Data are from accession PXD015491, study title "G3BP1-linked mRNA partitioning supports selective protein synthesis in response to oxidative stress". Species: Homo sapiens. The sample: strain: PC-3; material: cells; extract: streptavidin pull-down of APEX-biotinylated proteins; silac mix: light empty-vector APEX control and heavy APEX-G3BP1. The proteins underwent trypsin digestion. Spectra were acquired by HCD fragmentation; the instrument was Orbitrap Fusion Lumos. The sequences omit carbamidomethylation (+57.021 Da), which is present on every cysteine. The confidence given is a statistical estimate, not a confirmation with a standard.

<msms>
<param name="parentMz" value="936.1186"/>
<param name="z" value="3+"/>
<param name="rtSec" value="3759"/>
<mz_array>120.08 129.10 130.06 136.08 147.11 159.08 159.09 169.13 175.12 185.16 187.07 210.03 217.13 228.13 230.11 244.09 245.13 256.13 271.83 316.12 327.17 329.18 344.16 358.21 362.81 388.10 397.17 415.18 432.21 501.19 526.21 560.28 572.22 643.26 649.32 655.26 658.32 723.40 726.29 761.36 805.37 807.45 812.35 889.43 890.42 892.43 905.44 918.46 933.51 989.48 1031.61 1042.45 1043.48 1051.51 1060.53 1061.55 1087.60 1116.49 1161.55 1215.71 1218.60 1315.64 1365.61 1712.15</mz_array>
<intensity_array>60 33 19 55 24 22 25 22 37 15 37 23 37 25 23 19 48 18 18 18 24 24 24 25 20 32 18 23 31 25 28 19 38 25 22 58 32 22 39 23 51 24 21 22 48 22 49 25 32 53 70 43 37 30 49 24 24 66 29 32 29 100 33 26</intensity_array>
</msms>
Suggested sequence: TSGELFAQAPVDQFPGTAVESVTDSSR[Label:13C(6)15N(4)] - highly likely, 90%
Modified residues: a heavy SILAC label on R27 | Calculated mass: 2805.3333 Da | Precursor error: +0.3 ppm | Matched intensity: 30% | Bonds covered: 8 of 26 | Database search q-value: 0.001 | Protein: Adaptin ear-binding coat-associated protein 2 (NECAP2, Q9NVZ3) | Position in protein: 63-89 | Species: Homo sapiens
Interpreted peaks:
  120.08 immonium F
  230.11 internal GTA
  256.13 internal PGT
  327.17 internal PGTA
  329.18 internal GTAV
  649.32 y13-18(2+)
  658.32 y13(2+)
  761.36 y7
  890.42 y8
  905.44 b9
  989.48 y9
  1043.48 y10-17
  1060.53 y10
  1161.55 y11
  1218.60 y12
  1315.64 y13